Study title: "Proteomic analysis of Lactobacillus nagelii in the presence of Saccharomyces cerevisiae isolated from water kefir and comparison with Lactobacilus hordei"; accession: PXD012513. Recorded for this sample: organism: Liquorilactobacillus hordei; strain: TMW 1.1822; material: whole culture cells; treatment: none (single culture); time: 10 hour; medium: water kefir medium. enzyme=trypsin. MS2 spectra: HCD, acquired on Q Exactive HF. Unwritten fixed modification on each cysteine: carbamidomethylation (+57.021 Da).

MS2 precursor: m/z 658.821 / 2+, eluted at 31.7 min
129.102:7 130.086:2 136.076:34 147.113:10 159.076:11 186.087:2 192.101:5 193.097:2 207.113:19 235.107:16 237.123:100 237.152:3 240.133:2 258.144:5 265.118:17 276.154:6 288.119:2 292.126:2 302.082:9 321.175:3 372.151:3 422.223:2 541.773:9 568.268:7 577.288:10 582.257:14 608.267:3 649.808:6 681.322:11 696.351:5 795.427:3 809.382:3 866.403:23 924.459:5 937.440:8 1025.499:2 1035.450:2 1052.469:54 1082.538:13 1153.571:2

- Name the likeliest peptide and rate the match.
  YAGTEVKYEEK
Estimated confidence: 0.99

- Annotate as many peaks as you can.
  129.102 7 y1-H2O
130.086 2 y1-NH3
136.076 34 imm Y
147.113 10 y1
159.076 11 none
186.087 2 none
192.101 5 none
193.097 2 none
207.113 19 a2
235.107 16 b2
237.123 100 none
237.152 3 none
240.133 2 none
258.144 5 y2-H2O
265.118 17 none
276.154 6 y2
288.119 2 int(GTE)
292.126 2 b3
302.082 9 none
321.175 3 none
372.151 3 none
422.223 2 none
541.773 9 y9²⁺
568.268 7 y4
577.288 10 y10²⁺
582.257 14 none
608.267 3 none
649.808 6 prec-H2O²⁺
681.322 11 none
696.351 5 y5
795.427 3 y6
809.382 3 none
866.403 23 none
924.459 5 y7
937.440 8 none
1025.499 2 y8
1035.450 2 none
1052.469 54 none
1082.538 13 y9
1153.571 2 y10

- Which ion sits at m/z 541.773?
  That peak, m/z 541.773, is y9²⁺: the last 9 residues (GTEVKYEEK), charge 2+.